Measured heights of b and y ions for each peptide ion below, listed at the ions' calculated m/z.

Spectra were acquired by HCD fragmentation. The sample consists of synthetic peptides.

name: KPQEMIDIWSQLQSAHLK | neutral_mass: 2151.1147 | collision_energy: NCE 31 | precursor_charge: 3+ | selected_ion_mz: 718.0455
147.113 (14) = y1
226.155 (4) = b2
260.197 (11) = y2
397.256 (21) = y3
398.737 (4) = y7 2+
421.707 (7) = b7 2+
462.767 (3) = y8 2+
468.293 (8) = y4
483.256 (4) = b4
506.283 (8) = y9 2+
555.325 (35) = y5
571.289 (13) = b9 2+
614.297 (10) = b5
614.805 (6) = b10 2+
683.383 (42) = y6
727.381 (18) = b6
735.376 (3) = b12 2+
796.468 (49) = y7
842.408 (65) = b7
924.526 (23) = y8
955.492 (100) = b8
1003.512 (3) = b17 2+
1011.558 (59) = y9
1141.571 (15) = b9
1197.637 (14) = y10
1228.603 (6) = b10
1356.662 (4) = b11

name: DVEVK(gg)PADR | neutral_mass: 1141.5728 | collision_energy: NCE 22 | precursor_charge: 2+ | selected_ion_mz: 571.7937
175.119 (5) = y1
215.103 (28) = b2
290.146 (2) = y2
344.145 (49) = b3
350.690 (3) = y5 2+
400.225 (27) = y6 2+
443.214 (32) = b4
458.236 (100) = y4
464.746 (66) = y7 2+
514.280 (10) = y8 2+
685.352 (38) = b5
700.374 (70) = y5
799.442 (34) = y6
853.441 (2) = b7
928.485 (38) = y7
968.468 (3) = b8

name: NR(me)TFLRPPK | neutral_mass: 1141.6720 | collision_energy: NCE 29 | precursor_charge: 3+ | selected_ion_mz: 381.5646
147.113 (6) = y1
171.113 (1) = y3 2+
244.166 (8) = y2
285.167 (8) = b2
341.218 (16) = y3
386.215 (17) = b3
401.738 (100) = b6 2+
429.763 (3) = y7 2+
450.264 (78) = b7 2+
497.319 (13) = y4
498.791 (12) = b8 2+
533.283 (21) = b4
610.404 (13) = y5
646.367 (9) = b5
757.472 (3) = y6

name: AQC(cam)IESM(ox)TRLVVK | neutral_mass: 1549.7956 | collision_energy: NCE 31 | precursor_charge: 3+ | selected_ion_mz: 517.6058
147.113 (24) = y1
200.103 (50) = b2
246.181 (19) = y2
345.250 (3) = y3
360.134 (11) = b3
431.763 (1) = y7 2+
475.279 (16) = y8 2+
539.800 (34) = y9 2+
596.342 (33) = y10 2+
614.435 (1) = y5
676.357 (100) = y11 2+
715.482 (3) = y6
740.387 (3) = y12 2+
862.518 (1) = y7
949.550 (8) = y8
1078.593 (15) = y9

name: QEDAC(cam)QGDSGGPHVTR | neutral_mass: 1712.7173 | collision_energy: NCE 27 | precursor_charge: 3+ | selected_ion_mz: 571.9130
175.119 (5) = y1
256.651 (1) = y4 2+
258.108 (13) = b2
276.167 (15) = y2
305.177 (7) = y5 2+
333.688 (7) = y6 2+
362.198 (10) = y7 2+
373.135 (4) = b3
375.235 (9) = y3
405.714 (45) = y8 2+
444.173 (15) = b4
463.228 (12) = y9 2+
491.739 (100) = y10 2+
512.294 (3) = y4
555.768 (59) = y11 2+
604.203 (4) = b5
609.347 (9) = y5
635.783 (74) = y12 2+
666.368 (5) = y6
671.302 (22) = y13 2+
723.390 (11) = y7
728.815 (46) = y14 2+
770.310 (1) = b15 2+
793.337 (8) = y15 2+
810.422 (11) = y8
904.310 (2) = b8
925.449 (5) = y9
982.470 (12) = y10
1110.529 (3) = y11

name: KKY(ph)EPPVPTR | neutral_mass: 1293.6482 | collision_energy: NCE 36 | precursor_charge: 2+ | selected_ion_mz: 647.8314
175.119 (12) = y1
257.197 (8) = b2
333.700 (2) = y6 2+
373.219 (28) = y3
472.288 (2) = y4
500.227 (5) = b3
569.341 (12) = y5
583.784 (32) = y9 2+
629.269 (18) = b4
666.393 (100) = y6
726.322 (2) = b5
795.436 (13) = y7
922.443 (11) = b7
1038.466 (40) = y8
1166.561 (11) = y9

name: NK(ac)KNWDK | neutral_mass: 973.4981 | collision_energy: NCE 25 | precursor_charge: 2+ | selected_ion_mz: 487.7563
147.113 (43) = y1
262.140 (18) = y2
285.156 (64) = b2
413.251 (4) = b3
414.704 (9) = b6 2+
430.735 (66) = y6 2+
448.219 (12) = y3
527.294 (9) = b4
562.262 (41) = y4
690.357 (100) = y5
713.373 (12) = b5
828.400 (49) = b6
860.462 (8) = y6

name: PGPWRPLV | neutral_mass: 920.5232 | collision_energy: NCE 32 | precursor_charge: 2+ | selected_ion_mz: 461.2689
118.086 (4) = y1
155.081 (20) = b2
297.661 (3) = b5 2+
328.223 (5) = y3
346.187 (2) = b6 2+
384.232 (51) = y6 2+
402.729 (3) = b7 2+
412.742 (4) = y7 2+
484.324 (11) = y4
594.315 (4) = b5
670.404 (30) = y5
767.456 (43) = y6
804.452 (2) = b7
824.478 (100) = y7

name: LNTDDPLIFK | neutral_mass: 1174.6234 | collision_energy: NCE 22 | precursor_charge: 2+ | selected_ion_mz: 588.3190
147.113 (10) = y1
228.134 (100) = b2
294.181 (44) = y2
329.182 (17) = b3
407.265 (8) = y3
444.209 (6) = b4
474.755 (6) = y8 2+
531.777 (18) = y9 2+
559.236 (9) = b5
617.402 (35) = y5
732.429 (17) = y6
769.373 (4) = b7
847.456 (28) = y7
882.457 (9) = b8
948.504 (96) = y8
1029.525 (2) = b9
1062.547 (19) = y9

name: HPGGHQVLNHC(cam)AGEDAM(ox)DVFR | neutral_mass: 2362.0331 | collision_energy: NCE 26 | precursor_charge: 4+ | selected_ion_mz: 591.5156
235.119 (12) = b2
307.643 (38) = b6 2+
322.187 (25) = y2
357.178 (25) = b7 2+
377.681 (25) = y6 2+
413.193 (38) = b11 3+
421.256 (38) = y3
486.221 (50) = b5
498.893 (50) = b14 3+
536.283 (88) = y4
537.236 (88) = b15 3+
560.915 (62) = b16 3+
683.318 (62) = y5
742.665 (100) = y20 3+
754.355 (38) = y6
805.350 (88) = b15 2+
825.854 (25) = y14 2+
840.868 (62) = b16 2+
869.382 (25) = y7
875.388 (25) = y15 2+
1055.446 (25) = y9

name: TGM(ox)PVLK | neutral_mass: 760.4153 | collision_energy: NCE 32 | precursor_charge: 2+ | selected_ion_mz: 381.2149
147.113 (45) = y1
159.076 (36) = b2
228.663 (2) = y4 2+
260.197 (69) = y2
302.180 (2) = y5 2+
306.112 (13) = b3
359.265 (12) = y3
403.165 (2) = b4
456.318 (100) = y4
502.233 (3) = b5
603.353 (13) = y5
660.375 (28) = y6

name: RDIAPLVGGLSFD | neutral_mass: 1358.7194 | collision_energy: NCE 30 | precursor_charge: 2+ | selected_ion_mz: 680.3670
134.045 (7) = y1
281.113 (74) = y2
368.145 (22) = y3
383.235 (22) = b7 2+
411.745 (38) = b8 2+
440.256 (31) = b9 2+
456.257 (51) = b4
496.798 (6) = b10 2+
540.314 (10) = b11 2+
553.309 (5) = b5
595.272 (16) = y6
666.393 (46) = b6
694.341 (5) = y7
765.462 (100) = b7
822.483 (26) = b8
879.505 (94) = b9
904.477 (15) = y9
992.589 (52) = b10
1079.621 (51) = b11